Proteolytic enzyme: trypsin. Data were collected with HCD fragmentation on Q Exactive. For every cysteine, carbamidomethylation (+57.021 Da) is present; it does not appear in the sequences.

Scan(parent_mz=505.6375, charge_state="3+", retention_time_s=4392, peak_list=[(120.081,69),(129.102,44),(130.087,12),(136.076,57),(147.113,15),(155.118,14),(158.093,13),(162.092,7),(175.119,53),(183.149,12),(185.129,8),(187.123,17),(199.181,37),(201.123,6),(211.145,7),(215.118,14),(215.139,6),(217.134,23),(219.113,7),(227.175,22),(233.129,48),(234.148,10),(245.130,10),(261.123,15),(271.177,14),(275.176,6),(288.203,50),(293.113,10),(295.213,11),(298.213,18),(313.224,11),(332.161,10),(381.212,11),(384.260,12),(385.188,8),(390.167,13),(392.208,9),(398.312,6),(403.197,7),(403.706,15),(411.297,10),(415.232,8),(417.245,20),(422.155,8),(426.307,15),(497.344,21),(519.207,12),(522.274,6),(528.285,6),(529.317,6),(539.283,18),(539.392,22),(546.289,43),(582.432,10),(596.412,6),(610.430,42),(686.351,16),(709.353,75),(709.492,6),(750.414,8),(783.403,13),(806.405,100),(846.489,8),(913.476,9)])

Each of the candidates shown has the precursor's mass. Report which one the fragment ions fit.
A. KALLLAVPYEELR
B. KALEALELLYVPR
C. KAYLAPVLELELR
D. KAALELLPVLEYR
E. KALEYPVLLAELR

(A)

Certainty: 0.99
Interpreted peaks: 175.119 (y(1) +R) | 288.203 (y(2) +L) | 417.245 (y(3) +E) | 546.289 (y(4) +E) | 709.353 (y(5) +Y) | 806.405 (y(6) +P) | 403.706 (y(6)++) | 313.224 (b(3) +KAL) | 426.307 (b(4) +L) | 539.392 (b(5) +L) | 610.430 (b(6) +A) | 709.492 (b(7) +V) | 158.093 (y(1)-NH3) | 271.177 (y(2)-NH3) | 295.213 (b(3)-H2O) | 398.312 (a(4)) | 582.432 (a(6)) | 185.129 (AL internal) | 233.129 (PY-CO internal) | 261.123 (PY internal) | 293.113 (YE internal) | 298.213 (ALL internal) | 390.167 (PYE internal) | 411.297 (ALLL internal) | 422.155 (YEE internal) | 519.207 (PYEE internal) | 136.076 (imm(Y))
Apparently also in the isolation window: ILPFSAFSK (2+, m/z 505.29): 147.113 (y(1)) | 227.175 (b(2)) | 381.212 (y(3)) | 539.283 (y(5)) | 686.351 (y(6)) | 783.403 (y(7))